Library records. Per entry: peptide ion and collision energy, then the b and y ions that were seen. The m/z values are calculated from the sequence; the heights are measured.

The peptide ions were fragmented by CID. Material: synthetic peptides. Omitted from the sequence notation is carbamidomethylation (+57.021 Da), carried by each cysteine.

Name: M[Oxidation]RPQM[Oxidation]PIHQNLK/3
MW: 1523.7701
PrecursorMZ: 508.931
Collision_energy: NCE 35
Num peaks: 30
147.11 21 y1
201.10 9 b3²⁺
251.65 31 y4²⁺
260.20 27 y2
265.13 53 b4²⁺
304.14 58 b2
320.18 181 y5²⁺
338.65 356 b5²⁺
374.24 47 y3
376.72 19 y6²⁺
387.18 124 b6²⁺
401.20 27 b3
425.25 271 y7²⁺
443.72 256 b7²⁺
498.77 56 y8²⁺
502.30 337 y4
512.25 13 b8²⁺
529.26 226 b4
576.28 56 b9²⁺
611.32 174 y10²⁺
633.30 383 b10²⁺
639.36 999 y5
676.29 626 b5
689.84 625 b11²⁺
752.44 44 y6
773.34 9 b6
849.49 404 y7
886.43 59 b7
996.53 9 y8
1023.49 7 b8

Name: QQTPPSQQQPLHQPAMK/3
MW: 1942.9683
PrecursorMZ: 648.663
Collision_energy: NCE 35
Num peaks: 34
257.12 33 b2
278.15 19 y2
349.19 8 y3
356.18 22 y6²⁺
358.17 26 b3
446.24 72 y4
455.22 24 b4
461.25 159 y8²⁺
525.28 29 y9²⁺
552.28 19 b5
574.30 67 y5
589.31 42 y10²⁺
639.31 479 b6
653.34 4 y11²⁺
685.84 23 b12²⁺
696.86 21 y12²⁺
711.36 40 y6
745.38 216 y13²⁺
767.37 16 b7
793.91 999 y14²⁺
798.40 13 b14²⁺
824.44 39 y7
844.43 472 y15²⁺
895.43 6 b8
899.44 42 b16²⁺
908.46 14 y16²⁺
921.50 156 y8
1023.49 9 b9
1049.56 10 y9
1120.54 1 b10
1177.61 5 y10
1370.68 2 b12
1489.76 2 y13
1595.79 1 b14

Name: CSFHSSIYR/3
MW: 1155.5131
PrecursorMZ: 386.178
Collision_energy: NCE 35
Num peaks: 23
169.59 33 y2²⁺
175.12 608 y1
226.14 61 y3²⁺
248.07 138 b2
266.60 492 b4²⁺
310.12 369 b5²⁺
313.17 315 y5²⁺
338.18 774 y2
353.63 123 b6²⁺
381.70 43 y6²⁺
395.14 54 b3
410.18 21 b7²⁺
451.27 490 y3
455.23 999 y7²⁺
491.71 14 b8²⁺
498.75 784 y8²⁺
532.20 200 b4
538.30 353 y4
619.23 11 b5
625.33 394 y5
706.26 26 b6
762.39 5 y6
819.35 8 b7

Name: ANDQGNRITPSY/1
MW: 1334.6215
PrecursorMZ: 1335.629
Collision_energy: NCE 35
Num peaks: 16
429.17 2 b4
467.21 6 y4
486.19 2 b5
580.30 2 y5
600.24 5 b6
736.40 19 y6
756.34 70 b7
850.44 12 y7
869.42 20 b8
907.46 39 y8
970.47 29 b9
1035.52 999 y9
1067.52 4 b10
1150.55 84 y10
1154.55 48 b11
1264.59 7 y11

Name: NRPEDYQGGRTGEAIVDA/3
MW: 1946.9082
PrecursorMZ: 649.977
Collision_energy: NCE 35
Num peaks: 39
205.08 47 y2
249.13 1 b4²⁺
271.15 2 b2
304.15 67 y3
368.20 1 b3
388.17 4 b6²⁺
417.23 12 y4
452.20 31 b7²⁺
466.25 1 y9²⁺
480.71 9 b8²⁺
488.27 13 y5
497.25 1 b4
509.22 2 b9²⁺
523.27 6 y11²⁺
587.27 30 b10²⁺
587.30 30 y12²⁺
612.27 10 b5
617.31 13 y6
637.80 24 b11²⁺
666.31 7 b12²⁺
674.34 3 y7
726.34 4 y14²⁺
730.83 92 b13²⁺
766.35 261 b14²⁺
775.34 12 b6
775.38 12 y8
790.86 1 y15²⁺
822.89 999 b15²⁺
839.39 8 y16²⁺
872.42 917 b16²⁺
903.40 8 b7
917.44 2 y17²⁺
929.94 91 b17²⁺
960.42 1 b8
988.51 2 y10
1045.53 6 y11
1173.54 1 b10
1173.59 1 y12
1274.59 1 b11

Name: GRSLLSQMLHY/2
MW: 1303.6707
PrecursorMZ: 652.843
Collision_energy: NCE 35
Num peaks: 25
214.13 9 b2
264.17 1 b5²⁺
301.16 113 b3
319.14 304 y2
346.17 1 y5²⁺
371.71 7 b7²⁺
414.25 30 b4
432.22 44 y3
437.23 48 b8²⁺
446.22 3 y7²⁺
493.78 35 b9²⁺
527.33 83 b5
562.31 729 b10²⁺
563.26 275 y4
614.36 28 b6
624.33 6 y10²⁺
691.32 10 y5
742.42 112 b7
778.36 73 y6
873.46 239 b8
891.44 25 y7
986.55 999 b9
1004.52 9 y8
1091.56 25 y9
1123.60 10 b10

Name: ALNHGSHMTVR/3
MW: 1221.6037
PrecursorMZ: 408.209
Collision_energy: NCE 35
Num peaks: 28
175.12 16 y1
185.13 63 b2
247.13 1 b5²⁺
253.64 25 y4²⁺
274.19 19 y2
299.17 9 b3
322.17 51 y5²⁺
359.17 212 b7²⁺
365.69 22 y6²⁺
375.24 182 y3
394.20 161 y7²⁺
424.70 56 b8²⁺
436.23 15 b4
462.73 198 y8²⁺
475.22 26 b9²⁺
493.25 38 b5
506.28 217 y4
519.75 999 y9²⁺
524.75 11 b10²⁺
576.29 74 y10²⁺
580.28 18 b6
643.33 11 y5
717.34 40 b7
730.37 11 y6
787.39 64 y7
848.38 1 b8
924.45 1 y8
949.43 1 b9

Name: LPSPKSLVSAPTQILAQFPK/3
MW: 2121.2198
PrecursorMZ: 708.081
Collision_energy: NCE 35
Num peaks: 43
244.17 400 y2
260.15 4 y4²⁺
262.17 23 b5²⁺
295.67 38 y5²⁺
298.18 32 b3
352.21 12 y6²⁺
362.22 14 b7²⁺
391.23 416 y3
395.23 53 b4
408.75 50 y7²⁺
455.27 27 b9²⁺
472.78 100 y8²⁺
490.79 225 b10²⁺
519.29 288 y4
539.32 153 b11²⁺
571.83 914 y10²⁺
590.33 950 y5
607.35 220 y11²⁺
610.36 51 b6
653.87 532 b13²⁺
700.40 91 y13²⁺
703.41 88 y6
723.44 72 b7
800.46 40 y15²⁺
802.47 267 b16²⁺
816.50 358 y7
822.51 181 b8
864.51 41 y16²⁺
866.50 666 b17²⁺
909.54 305 b9
913.03 62 y17²⁺
940.04 639 b18²⁺
944.56 188 y8
956.55 125 y18²⁺
980.58 999 b10
988.56 75 b19²⁺
1005.08 84 y19²⁺
1045.60 88 y9
1077.63 7 b11
1142.66 283 y10
1178.68 33 b12
1213.69 10 y11
1306.74 16 b13

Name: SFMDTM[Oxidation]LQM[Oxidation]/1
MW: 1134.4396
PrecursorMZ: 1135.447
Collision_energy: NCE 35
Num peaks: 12
366.15 2 b3
407.20 75 y3
481.18 13 b4
554.23 83 y4
582.22 37 b5
655.28 74 y5
729.26 205 b6
770.31 104 y6
842.34 616 b7
901.35 256 y7
970.40 999 b8
1048.41 13 y8

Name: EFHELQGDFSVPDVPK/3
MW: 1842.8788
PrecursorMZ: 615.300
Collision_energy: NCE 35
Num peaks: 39
244.17 69 y2
277.12 9 b2
278.16 48 y5²⁺
327.69 20 y6²⁺
343.23 17 y3
371.21 12 y7²⁺
392.68 12 b6²⁺
414.18 5 b3
421.20 12 b7²⁺
444.74 104 y8²⁺
458.26 11 y4
478.71 82 b8²⁺
502.26 18 y9²⁺
530.77 36 y10²⁺
543.22 113 b4
552.24 368 b9²⁺
555.31 999 y5
594.80 24 y11²⁺
595.76 236 b10²⁺
645.29 392 b11²⁺
651.34 14 y12²⁺
654.38 203 y6
656.30 36 b5
693.82 5 b12²⁺
741.41 378 y7
751.33 36 b13²⁺
784.36 53 b6
784.39 53 y14²⁺
800.87 152 b14²⁺
841.38 15 b7
849.39 29 b15²⁺
857.93 5 y15²⁺
888.48 113 y8
956.41 67 b8
1003.51 7 y9
1060.53 17 y10
1103.48 19 b9
1190.51 9 b10
1289.58 11 b11

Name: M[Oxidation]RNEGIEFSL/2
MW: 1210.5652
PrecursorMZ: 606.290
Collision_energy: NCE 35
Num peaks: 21
219.13 201 y2
304.14 11 b2
359.17 8 b6²⁺
366.20 167 y3
418.19 25 b3
423.69 72 b7²⁺
495.24 247 y4
497.23 330 b8²⁺
532.77 376 y9²⁺
540.74 999 b9²⁺
547.23 59 b4
604.25 1 b5
608.33 1 y5
665.35 23 y6
717.33 605 b6
794.39 18 y7
846.38 518 b7
908.44 15 y8
993.45 443 b8
1064.54 2 y9
1080.48 26 b9